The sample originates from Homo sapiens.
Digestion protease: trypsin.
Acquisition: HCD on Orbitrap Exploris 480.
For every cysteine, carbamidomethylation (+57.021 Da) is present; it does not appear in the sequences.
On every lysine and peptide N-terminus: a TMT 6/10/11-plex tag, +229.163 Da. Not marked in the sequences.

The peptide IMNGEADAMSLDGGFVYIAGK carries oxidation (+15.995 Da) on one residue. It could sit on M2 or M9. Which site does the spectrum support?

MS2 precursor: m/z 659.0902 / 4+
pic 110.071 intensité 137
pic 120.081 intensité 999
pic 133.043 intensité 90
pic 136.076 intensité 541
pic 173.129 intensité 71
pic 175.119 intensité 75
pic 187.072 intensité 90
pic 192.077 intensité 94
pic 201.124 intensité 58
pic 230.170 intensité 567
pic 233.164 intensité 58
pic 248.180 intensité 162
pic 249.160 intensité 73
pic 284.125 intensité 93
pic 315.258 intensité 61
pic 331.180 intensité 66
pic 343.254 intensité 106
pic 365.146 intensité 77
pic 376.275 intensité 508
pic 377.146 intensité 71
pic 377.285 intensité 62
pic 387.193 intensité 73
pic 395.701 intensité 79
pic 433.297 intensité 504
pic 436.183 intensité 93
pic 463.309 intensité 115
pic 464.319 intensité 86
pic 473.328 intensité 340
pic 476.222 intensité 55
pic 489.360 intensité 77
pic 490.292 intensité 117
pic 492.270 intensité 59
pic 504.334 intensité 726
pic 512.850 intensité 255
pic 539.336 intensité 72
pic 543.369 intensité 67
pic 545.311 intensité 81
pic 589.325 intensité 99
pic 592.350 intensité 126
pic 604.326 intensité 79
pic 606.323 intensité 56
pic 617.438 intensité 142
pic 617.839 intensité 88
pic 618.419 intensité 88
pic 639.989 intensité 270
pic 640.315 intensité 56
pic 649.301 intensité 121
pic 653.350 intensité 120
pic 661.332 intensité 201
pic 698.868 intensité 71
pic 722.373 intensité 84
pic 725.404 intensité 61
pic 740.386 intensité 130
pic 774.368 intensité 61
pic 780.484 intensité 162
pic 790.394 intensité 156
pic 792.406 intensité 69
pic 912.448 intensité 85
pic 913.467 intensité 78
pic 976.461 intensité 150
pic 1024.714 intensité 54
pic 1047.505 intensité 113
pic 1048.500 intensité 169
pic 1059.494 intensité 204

When tested against b2 at 490.292, b5 at 790.394 and b7 at 976.461, the placement at M2 holds and the placement at M9 does not. The modification sits at M2, so the peptide is IM[Oxidation]NGEADAMSLDGGFVYIAGK.

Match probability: 0.99
Peak annotations:
imm(F)	120.081
y3	504.334
whole tag	230.170
imm(Y)	136.076
y1	376.275
y2	433.297
y5	780.484
b5	790.394
b7	976.461
b2	490.292
b8	1047.505
b1	343.254
int(GE)	187.072
b3	604.326
y16-H2O++	913.467
int(SL-CO)	173.129
int(DGGF)	377.146
a1	315.258
int(SL)	201.124